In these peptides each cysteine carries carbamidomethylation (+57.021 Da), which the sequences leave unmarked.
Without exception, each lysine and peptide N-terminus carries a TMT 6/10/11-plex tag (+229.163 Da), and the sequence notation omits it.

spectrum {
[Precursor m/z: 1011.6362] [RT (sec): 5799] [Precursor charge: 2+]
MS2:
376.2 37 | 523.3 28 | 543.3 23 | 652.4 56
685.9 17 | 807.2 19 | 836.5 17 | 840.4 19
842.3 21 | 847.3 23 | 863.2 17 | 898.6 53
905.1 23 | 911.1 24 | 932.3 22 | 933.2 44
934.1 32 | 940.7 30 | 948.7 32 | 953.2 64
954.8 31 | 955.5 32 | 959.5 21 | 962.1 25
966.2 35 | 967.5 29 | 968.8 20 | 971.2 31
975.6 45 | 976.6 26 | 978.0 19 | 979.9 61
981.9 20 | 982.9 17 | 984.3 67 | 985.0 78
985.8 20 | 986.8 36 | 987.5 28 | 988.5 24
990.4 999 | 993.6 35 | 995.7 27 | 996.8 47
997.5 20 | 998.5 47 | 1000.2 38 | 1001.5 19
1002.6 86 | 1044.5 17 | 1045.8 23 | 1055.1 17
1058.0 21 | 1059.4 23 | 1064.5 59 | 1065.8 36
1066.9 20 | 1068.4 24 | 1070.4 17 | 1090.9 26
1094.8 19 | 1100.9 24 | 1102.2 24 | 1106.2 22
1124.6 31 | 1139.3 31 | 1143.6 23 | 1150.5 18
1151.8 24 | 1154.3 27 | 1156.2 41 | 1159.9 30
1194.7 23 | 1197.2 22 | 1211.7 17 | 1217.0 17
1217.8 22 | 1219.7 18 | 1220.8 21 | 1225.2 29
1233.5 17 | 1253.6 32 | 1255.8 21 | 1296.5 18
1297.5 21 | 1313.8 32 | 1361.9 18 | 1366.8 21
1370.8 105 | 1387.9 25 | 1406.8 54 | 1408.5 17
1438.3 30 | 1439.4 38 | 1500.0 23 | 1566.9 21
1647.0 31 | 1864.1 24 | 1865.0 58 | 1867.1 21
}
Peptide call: LLSLLEKDEFK (prob. 90%)
Calculated monoisotopic mass: 2021.2381 Da
Error: +9.8 ppm
Cleavages seen: 9 of 10
Taxon: Homo sapiens
Neutral mass: 2021.258 Da
Residues the ladder does not order: L1-L2
Fragment annotation: {"y1": 376.2, "y2": 523.3, "b3": 543.3, "y3": 652.4, "b6": 898.6, "parent-H2O++": 1002.6, "y5": 1124.6, "y6": 1253.6, "b7": 1255.8, "y7": 1366.8, "b8": 1370.8, "b9": 1500.0, "y9": 1566.9, "b10": 1647.0}

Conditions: Sample origin: Homo sapiens. Sample conditions: material: formalin-fixed paraffin-embedded tumour tissue; clinical group: soft tissue sarcoma; mixed: 10 sarcoma patient samples plus pooled reference; fraction: high-pH fraction 04. Digest: trypsin. Note that the data were acquired on Orbitrap Fusion Lumos with CID fragmentation. Fragment m/z values are accurate only to about 0.5.